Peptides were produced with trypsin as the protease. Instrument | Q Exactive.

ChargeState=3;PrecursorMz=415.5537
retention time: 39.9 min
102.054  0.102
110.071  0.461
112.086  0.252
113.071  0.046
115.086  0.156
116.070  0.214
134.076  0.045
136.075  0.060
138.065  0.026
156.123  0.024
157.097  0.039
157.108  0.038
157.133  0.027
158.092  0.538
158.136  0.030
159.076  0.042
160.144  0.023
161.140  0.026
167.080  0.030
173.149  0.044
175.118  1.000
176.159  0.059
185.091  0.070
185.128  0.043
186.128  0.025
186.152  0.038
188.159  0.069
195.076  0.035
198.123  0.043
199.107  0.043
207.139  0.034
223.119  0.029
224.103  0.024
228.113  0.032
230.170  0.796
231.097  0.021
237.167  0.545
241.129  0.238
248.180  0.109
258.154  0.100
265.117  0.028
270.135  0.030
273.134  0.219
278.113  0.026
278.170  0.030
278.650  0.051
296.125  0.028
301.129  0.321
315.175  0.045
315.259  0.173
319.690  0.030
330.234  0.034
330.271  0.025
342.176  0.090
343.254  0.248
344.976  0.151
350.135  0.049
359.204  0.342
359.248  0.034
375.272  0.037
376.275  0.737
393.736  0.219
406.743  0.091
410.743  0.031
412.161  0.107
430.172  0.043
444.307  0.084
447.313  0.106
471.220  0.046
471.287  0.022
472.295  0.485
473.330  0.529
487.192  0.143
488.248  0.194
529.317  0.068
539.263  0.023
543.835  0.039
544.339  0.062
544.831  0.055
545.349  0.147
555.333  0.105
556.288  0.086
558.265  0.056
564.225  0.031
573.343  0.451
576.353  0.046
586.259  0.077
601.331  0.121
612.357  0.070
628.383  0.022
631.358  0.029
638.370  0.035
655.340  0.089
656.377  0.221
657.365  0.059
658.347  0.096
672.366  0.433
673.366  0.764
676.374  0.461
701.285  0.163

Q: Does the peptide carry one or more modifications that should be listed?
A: Yes: a TMT 6/10/11-plex tag on K9.

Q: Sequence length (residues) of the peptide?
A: The peptide has 9 residues.

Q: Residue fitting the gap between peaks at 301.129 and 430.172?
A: The interval measures 129.043 and matches glutamate (E), residue mass 129.043.

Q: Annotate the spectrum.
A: y1 +K[TMT6plex] = 376.28; y2 +P = 473.33; y2^2+ = 237.17; b2 +HY = 301.13; b3 +E = 430.17; b4 +G = 487.19; b5 +V = 586.26; b6 +D = 701.29; y1-NH3 = 359.25; b3-H2O = 412.16; a2 = 273.13; a5 = 558.27; YEG internal = 350.14; E immonium = 102.05; H immonium = 110.07; Y immonium = 136.08; whole tag = 230.17

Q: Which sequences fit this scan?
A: HYEGVDAPK[TMT6plex]
ID confidence: confident
Alternatives: n/a

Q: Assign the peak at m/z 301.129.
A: For m/z 301.129, the assignment is b2: the first 2 residues (HY), charge 1+.

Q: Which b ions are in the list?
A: b2, b3, b4, b5 and b6.